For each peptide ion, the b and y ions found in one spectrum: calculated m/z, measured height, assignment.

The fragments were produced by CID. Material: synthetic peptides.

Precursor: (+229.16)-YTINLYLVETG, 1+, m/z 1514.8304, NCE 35
494.281 [3] (b2)
607.365 [7] (b3)
721.408 [21] (b4)
834.492 [36] (b5)
997.556 [65] (b6)
1110.640 [84] (b7)
1209.708 [100] (b8)
1338.751 [68] (b9)
1439.798 [38] (b10)

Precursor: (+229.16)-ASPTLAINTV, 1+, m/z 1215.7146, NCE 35
388.239 [7] (b2)
586.340 [17] (b4)
630.382 [50] (y6)
699.424 [41] (b5)
770.461 [75] (b6)
828.483 [7] (y8)
883.545 [66] (b7)
915.515 [4] (y9)
997.588 [41] (b8)
1098.636 [100] (b9)

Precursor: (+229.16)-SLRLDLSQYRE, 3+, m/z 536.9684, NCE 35
293.697 [18] (b3++)
304.162 [3] (y2)
350.239 [5] (b4++)
407.753 [100] (b5++)
430.286 [8] (b2)
455.717 [3] (y7++)
464.295 [8] (b6++)
467.225 [10] (y3)
507.811 [8] (b7++)
571.840 [38] (b8++)
595.283 [8] (y4)
646.852 [3] (y10++)
653.372 [23] (b9++)
682.315 [26] (y5)
795.400 [54] (y6)
910.427 [5] (y7)
1023.511 [3] (y8)

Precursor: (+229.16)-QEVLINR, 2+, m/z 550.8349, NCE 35
175.119 [21] (y1)
289.162 [6] (y2)
358.229 [31] (b1)
402.246 [10] (y3)
487.271 [71] (b2)
515.330 [23] (y4)
586.340 [58] (b3)
614.398 [61] (y5)
699.424 [100] (b4)
743.441 [47] (y6)
812.508 [65] (b5)
926.551 [51] (b6)

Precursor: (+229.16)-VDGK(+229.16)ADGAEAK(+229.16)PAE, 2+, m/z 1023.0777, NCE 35
329.239 [1] (b1)
444.266 [16] (b2)
558.790 [1] (y9++)
651.359 [1] (b9++)
673.408 [8] (y4)
686.877 [14] (b10++)
744.445 [13] (y5)
772.938 [2] (y11++)
801.449 [70] (y12++)
858.545 [15] (b4)
865.506 [100] (b11++)
873.488 [4] (y6)
914.033 [4] (b12++)
929.582 [8] (b5)
944.525 [17] (y7)
949.551 [18] (b13++)
1001.547 [57] (y8)
1044.609 [65] (b6)
1101.630 [2] (b7)
1116.573 [4] (y9)
1172.668 [4] (b8)
1187.611 [4] (y10)
1301.710 [12] (b9)
1372.747 [7] (b10)
1601.890 [13] (y12)
1716.917 [2] (y13)
1730.005 [2] (b11)

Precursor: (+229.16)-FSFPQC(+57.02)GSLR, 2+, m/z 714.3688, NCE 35
288.203 [4] (y2)
375.235 [1] (y3)
377.239 [40] (b1)
409.203 [1] (y7++)
432.257 [7] (y4)
464.271 [42] (b2)
592.287 [10] (y5)
611.339 [73] (b3)
708.392 [4] (b4)
817.398 [100] (y7)
836.450 [34] (b5)
964.467 [34] (y8)
996.481 [12] (b6)
1051.499 [84] (y9)
1053.503 [15] (b7)
1140.535 [22] (b8)
1253.619 [16] (b9)

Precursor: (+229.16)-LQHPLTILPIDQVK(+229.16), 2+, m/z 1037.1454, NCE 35
343.254 [12] (b1)
376.276 [21] (y1)
471.313 [42] (b2)
475.344 [7] (y2)
516.824 [1] (b7++)
603.403 [57] (y3)
608.372 [65] (b3)
628.395 [2] (y9++)
705.424 [4] (b4)
718.430 [13] (y4)
733.463 [2] (y11++)
735.948 [1] (b11++)
799.977 [2] (b12++)
801.993 [2] (y12++)
818.509 [14] (b5)
831.514 [3] (y5)
849.511 [3] (b13++)
866.022 [2] (y13++)
919.556 [10] (b6)
928.567 [100] (y6)
1041.651 [13] (y7)
1145.724 [51] (b8)
1154.735 [17] (y8)
1242.777 [1] (b9)
1255.782 [21] (y9)
1355.861 [6] (b10)
1368.866 [9] (y10)
1465.919 [98] (y11)
1470.888 [44] (b11)
1598.947 [4] (b12)
1602.978 [12] (y12)
1698.015 [10] (b13)
1731.037 [2] (y13)

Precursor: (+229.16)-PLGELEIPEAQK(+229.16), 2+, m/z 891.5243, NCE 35
376.276 [8] (y1)
440.307 [7] (b2)
497.328 [6] (b3)
504.334 [6] (y2)
575.371 [20] (y3)
626.371 [26] (b4)
704.414 [2] (y4)
739.455 [17] (b5)
801.467 [100] (y5)
868.498 [64] (b6)
914.551 [23] (y6)
981.582 [67] (b7)
1043.593 [14] (y7)
1078.635 [1] (b8)
1156.677 [17] (y8)
1207.677 [10] (b9)
1278.714 [3] (b10)
1285.720 [4] (y9)
1342.742 [12] (y10)
1406.773 [4] (b11)
1455.826 [2] (y11)

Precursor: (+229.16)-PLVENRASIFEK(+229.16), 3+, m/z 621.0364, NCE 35
376.276 [18] (y1)
440.307 [10] (b2)
469.785 [8] (b6++)
505.318 [15] (y2)
539.375 [17] (b3)
540.324 [7] (y7++)
548.819 [3] (b8++)
597.346 [100] (y8++)
605.361 [8] (b9++)
652.387 [25] (y3)
661.867 [3] (y9++)
668.418 [39] (b4)
678.896 [6] (b10++)
711.401 [11] (y10++)
743.417 [18] (b11++)
765.471 [7] (y4)
767.943 [10] (y11++)
782.461 [4] (b5)
852.503 [79] (y5)
923.540 [12] (y6)
1079.641 [3] (y7)

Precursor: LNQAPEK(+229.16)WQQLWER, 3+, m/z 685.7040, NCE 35
228.134 [2] (b2)
356.193 [4] (b3)
427.230 [7] (b4)
490.241 [5] (y3)
505.795 [3] (b7++)
523.264 [2] (y7++)
524.283 [1] (b5)
598.835 [4] (b8++)
603.325 [7] (y4)
653.325 [8] (b6)
662.864 [7] (b9++)
701.893 [3] (y8++)
726.893 [3] (b10++)
731.383 [6] (y5)
766.415 [4] (y9++)
783.435 [5] (b11++)
814.941 [100] (y10++)
850.460 [37] (y11++)
859.442 [6] (y6)
876.475 [1] (b12++)
914.489 [25] (y12++)
940.996 [4] (b13++)
971.510 [3] (y13++)
1045.521 [4] (y7)